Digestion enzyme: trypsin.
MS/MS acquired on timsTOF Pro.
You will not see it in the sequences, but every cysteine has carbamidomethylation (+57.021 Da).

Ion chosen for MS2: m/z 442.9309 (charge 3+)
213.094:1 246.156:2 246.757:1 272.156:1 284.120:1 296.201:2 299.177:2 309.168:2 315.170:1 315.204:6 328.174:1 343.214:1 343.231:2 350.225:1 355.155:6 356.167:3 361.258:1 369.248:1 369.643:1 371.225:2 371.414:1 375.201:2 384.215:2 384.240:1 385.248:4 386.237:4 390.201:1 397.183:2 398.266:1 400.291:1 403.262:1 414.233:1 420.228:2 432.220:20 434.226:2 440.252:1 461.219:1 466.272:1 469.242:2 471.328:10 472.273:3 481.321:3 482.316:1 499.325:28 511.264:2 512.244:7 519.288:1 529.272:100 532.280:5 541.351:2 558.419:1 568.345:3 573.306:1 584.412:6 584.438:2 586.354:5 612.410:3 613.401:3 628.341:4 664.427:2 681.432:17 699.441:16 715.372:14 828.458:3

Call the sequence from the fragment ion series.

Precursor neutral mass is 1325.771 Da (m/z 442.9309, charge state 3+).

We read the y series from the C-terminus, starting from water plus a proton (19.018):
y2 246.156: +227.138 = perhaps A + R, or L/I + N, or Q + V (order unknown)
y3 375.201: +129.045 = E
y4 432.220: +57.019 = G
y5 529.272: +97.052 = P
y6 628.341: +99.069 = V
y7 715.372: +87.031 = S
y8 828.458: +113.086 = L/I
Subtracting the last y ion from MH+: 498.32 = a gap of unknown composition

b ions in order from the N-terminus, measured from a proton (1.007):
b(n) 315.204: +314.197 = a gap of unknown composition
b(n) 386.237: +71.033 = A
b(n) 499.325: +113.088 = L/I
b(n) 612.410: +113.085 = L/I
b(n) 699.441: +87.031 = S

Combined: (314.197 Da)ALLSVPGE(227.138 Da). These steps give only the mass of each gap. Read L as L or I.

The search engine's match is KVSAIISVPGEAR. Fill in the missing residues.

- KVS: calculated 314.195, observed 314.197
- AR: calculated 227.138, observed 227.138
Peptide mass: 1325.767 Da (calculated).

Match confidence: confident, 99%
Labelled peaks: 529.272 is y5 | 499.325 is b5 | 432.220 is y4 | 681.432 is b7-H2O | 699.441 is b7 | 715.372 is y7 | 471.328 is a5 | 512.244 is y5-NH3 | 584.412 is a6 | 315.204 is b3 | 386.237 is b4 | 385.248 is int SAII | 628.341 is y6 | 612.410 is b6 | 828.458 is y8 | 375.201 is y3 | 246.156 is y2 | 511.264 is y5-H2O | 350.225 is b7^2